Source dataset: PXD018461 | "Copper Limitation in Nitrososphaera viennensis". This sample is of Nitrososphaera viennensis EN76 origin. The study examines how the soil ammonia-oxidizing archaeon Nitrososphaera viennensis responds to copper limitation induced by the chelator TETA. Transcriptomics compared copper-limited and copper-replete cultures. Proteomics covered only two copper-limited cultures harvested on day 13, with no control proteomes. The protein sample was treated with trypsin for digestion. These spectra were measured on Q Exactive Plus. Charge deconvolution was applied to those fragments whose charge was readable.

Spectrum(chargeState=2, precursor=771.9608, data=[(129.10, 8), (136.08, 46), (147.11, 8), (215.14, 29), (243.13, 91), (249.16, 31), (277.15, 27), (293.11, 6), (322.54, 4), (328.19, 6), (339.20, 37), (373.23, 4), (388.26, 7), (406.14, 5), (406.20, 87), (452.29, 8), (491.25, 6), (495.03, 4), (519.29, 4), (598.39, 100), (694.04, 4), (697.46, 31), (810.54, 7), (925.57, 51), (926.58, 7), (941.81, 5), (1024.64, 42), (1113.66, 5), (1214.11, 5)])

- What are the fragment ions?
  y1+ 147.11, y3+ 388.26, y5+ 598.39, y6+ 697.46, y7+ 810.54, y8+ 925.57, y9+ 1024.64, b2+ 243.13, b3+ 406.20, b4+ 519.29, y1-H2O+ 129.10, a2+ 215.14, internal YL-CO 249.16, internal YL 277.15, internal EY 293.11, internal LVD 328.19, internal PLQ 339.20, internal PLQL 452.29, internal YLVD 491.25, imm. Y 136.08

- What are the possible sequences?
  LEYLVDIVPLQLK [99%]

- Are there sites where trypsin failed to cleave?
  Zero.

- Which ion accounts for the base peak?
  m/z 598.39 corresponds to y5+, i.e. the last 5 residues (PLQLK), charge 1+.

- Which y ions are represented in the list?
  y1, y3, y5, y6, y7, y8 and y9.

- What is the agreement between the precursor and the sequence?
  The m/z calculates to 771.9607, so the error is +0.1 ppm.